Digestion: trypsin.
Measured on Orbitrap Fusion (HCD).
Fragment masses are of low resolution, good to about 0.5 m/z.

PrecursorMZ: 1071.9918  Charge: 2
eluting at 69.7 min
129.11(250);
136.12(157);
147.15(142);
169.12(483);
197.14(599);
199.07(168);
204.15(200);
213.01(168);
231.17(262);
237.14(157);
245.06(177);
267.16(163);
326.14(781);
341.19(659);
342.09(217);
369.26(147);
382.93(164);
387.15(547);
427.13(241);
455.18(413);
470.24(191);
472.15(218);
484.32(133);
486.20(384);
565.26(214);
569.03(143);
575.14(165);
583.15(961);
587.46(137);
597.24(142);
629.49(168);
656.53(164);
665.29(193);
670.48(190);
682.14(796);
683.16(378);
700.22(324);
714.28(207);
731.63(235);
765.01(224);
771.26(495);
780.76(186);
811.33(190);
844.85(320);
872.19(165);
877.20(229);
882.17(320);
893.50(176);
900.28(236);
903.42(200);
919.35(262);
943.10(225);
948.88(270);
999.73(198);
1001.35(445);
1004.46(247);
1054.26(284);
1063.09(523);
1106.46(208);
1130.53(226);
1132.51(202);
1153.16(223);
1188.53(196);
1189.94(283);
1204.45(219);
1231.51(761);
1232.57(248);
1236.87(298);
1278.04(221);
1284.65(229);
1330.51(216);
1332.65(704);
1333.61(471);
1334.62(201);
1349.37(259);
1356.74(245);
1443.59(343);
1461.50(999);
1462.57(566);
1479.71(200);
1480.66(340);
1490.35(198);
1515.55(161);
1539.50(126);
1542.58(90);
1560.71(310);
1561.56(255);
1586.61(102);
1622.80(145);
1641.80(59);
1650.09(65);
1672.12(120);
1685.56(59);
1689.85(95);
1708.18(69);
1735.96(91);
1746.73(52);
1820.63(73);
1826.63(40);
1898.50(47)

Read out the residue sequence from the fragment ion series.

The precursor m/z of 1071.9918 at charge 2+ translates to a neutral mass of 2141.969 Da.

Stepping through the y ions from the C-terminus, beginning from water plus a proton (19.018):
y1 147.15: +128.13 = K/Q
y2 204.15: +57.00 = G
y3 341.19: +137.04 = H
y4 470.24: +129.05 = E
y6 700.22: +229.98 = a gap (could be D + D, or E + T, or M + V, in either order)
y7 771.26: +71.04 = A
y8 900.28: +129.02 = E
y9 1001.35: +101.07 = T
y10 1130.53: +129.18 = E
y11 1231.51: +100.98 = T
y12 1332.65: +101.14 = T
y13 1461.50: +128.85 = E
y14 1560.71: +99.21 = V
Difference between MH+ and the last y ion: 582.27 = a gap (residues unknown)

From a start of one proton (1.007), the b ions read from the N-terminal end:
b2 197.14: +196.13 = a gap (could be P + V, in either order)
b3 326.14: +129.00 = E
b4 455.18: +129.04 = E
b5 583.15: +127.97 = K/Q
b6 682.14: +98.99 = V
b7 811.33: +129.19 = E
b 1443.59: +632.26 = a gap (residues unknown)

From these steps alone: [gap 196.13]EE(K/Q)VETTETEA[gap 229.98]EHG(K/Q).

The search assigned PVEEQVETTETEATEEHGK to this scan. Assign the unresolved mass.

196.13 Da is PV, whose residues add up to 196.121.
229.98 Da is TE, whose residues add up to 230.090.
The whole peptide comes to 2141.960 Da, against 2141.969 measured.

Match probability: 0.99
Fragment annotation:
1461.50,y13
583.15,b5
682.14,b6
326.14,b3
1231.51,y11
1332.65,y12
341.19,y3
197.14,b2
1462.57,y13 13C
1063.09,precursor-H2O++
771.26,y7
169.12,a2
1333.61,y12 13C
1001.35,y9
455.18,b4
683.16,b6 13C
1443.59,b13
700.22,y6
844.85,y15++
1560.71,y14
1561.56,y14 13C
129.11,y1-H2O
1232.57,y11 13C
427.13,a4
900.28,y8
1130.53,y10
565.26,b5-H2O
204.15,y2
665.29,b6-NH3
470.24,y4
811.33,b7
780.76,y14++
147.15,y1
1542.58,y14-H2O